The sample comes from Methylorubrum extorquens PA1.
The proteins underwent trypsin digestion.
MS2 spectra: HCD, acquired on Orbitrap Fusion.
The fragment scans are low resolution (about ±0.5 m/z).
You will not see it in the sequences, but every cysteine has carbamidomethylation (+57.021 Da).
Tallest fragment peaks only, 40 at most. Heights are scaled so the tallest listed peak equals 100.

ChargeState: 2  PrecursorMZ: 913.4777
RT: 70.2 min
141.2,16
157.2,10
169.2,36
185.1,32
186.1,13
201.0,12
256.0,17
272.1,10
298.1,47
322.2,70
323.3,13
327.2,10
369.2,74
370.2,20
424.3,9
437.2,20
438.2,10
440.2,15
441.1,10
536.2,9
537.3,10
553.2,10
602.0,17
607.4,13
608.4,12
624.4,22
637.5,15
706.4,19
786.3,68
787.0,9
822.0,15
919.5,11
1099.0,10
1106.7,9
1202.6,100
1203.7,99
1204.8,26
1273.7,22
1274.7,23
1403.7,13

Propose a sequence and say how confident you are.
1. ALAPAEAPADNVVAVDFR, 99%

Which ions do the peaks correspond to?
y2 at 322.2; y3 at 437.2; y4 at 536.2; y5 at 607.4; y6 at 706.4; y8 at 919.5; y11 at 1202.6; y11²⁺ at 602.0; y12 at 1273.7; y12²⁺ at 637.5; y15²⁺ at 786.3; b2 at 185.1; b3 at 256.0; b5 at 424.3; b7 at 624.4; a2 or y1-H2O at 157.2; b6 or y10²⁺ at 553.2

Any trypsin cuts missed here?
Count: 0.

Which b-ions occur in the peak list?
b2, b3, b5 and b7.